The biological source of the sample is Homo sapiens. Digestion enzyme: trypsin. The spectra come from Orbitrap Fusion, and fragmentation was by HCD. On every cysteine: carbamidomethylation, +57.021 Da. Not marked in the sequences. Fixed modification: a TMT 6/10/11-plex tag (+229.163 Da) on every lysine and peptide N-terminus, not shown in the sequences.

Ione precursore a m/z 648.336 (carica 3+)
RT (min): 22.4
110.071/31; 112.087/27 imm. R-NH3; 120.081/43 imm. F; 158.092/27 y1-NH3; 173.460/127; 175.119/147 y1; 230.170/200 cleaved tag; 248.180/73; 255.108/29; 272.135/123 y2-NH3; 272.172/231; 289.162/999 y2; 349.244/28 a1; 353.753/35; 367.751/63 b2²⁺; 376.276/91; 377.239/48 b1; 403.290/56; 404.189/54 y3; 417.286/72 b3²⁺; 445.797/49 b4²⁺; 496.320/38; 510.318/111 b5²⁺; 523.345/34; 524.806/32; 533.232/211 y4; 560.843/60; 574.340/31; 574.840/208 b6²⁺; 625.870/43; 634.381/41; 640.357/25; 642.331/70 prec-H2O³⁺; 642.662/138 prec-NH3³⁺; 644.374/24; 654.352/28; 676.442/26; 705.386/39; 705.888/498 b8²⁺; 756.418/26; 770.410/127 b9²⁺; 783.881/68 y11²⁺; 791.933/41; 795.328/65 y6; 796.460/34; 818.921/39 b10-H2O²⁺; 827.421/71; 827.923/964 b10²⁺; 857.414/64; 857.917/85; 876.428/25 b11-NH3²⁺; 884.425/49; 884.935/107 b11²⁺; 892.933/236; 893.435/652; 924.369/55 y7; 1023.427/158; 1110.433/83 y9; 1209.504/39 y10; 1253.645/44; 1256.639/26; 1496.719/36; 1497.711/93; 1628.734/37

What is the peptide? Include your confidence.
FKVGEEFDEDNR
Confidence: 0.99

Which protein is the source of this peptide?
Retinoid-binding protein 7 (RBP7, Q96R05), residues 65 to 76.